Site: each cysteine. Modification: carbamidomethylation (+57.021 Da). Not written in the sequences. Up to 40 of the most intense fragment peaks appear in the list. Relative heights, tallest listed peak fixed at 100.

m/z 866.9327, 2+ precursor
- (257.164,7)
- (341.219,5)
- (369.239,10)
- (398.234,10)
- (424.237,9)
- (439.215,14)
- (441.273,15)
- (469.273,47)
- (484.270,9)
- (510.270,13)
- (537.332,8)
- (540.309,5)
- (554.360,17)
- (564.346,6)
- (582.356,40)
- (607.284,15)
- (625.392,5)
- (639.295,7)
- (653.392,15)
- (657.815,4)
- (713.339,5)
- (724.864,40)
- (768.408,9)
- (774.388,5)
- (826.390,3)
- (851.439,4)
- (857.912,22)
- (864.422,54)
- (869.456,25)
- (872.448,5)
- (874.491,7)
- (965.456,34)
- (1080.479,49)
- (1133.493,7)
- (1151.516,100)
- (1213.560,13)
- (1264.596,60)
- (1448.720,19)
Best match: AGGVK[Propionyl]LADTPQEAYEK
Chance of being right: 0.90
Other contenders: none in contention
Modified residues: propionylation on K5 | Molecular formula: C76H121N19O27 | Monoisotopic mass: 1731.8679 Da | Mass error: -9.9 ppm | Bonds covered: 8 of 15 | Neutral mass: 1731.851 Da | Order taken from the database: A1-G3, T9-Q11, E12-A13, Y14-K16
Peak assignments: internal GVK[Propionyl] 341.219; y3 439.215; b5 469.273; internal K[Propionyl]LAD 484.270; a6 554.360; b6-H2O 564.346; b6 582.356; y5 639.295; b7 653.392; y12++ 724.864; y13++ 774.388; y8 965.456; y9 1080.479; y10-H2O 1133.493; y10 1151.516; y11 1264.596; y12 1448.720

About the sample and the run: Cleavage enzyme: trypsin.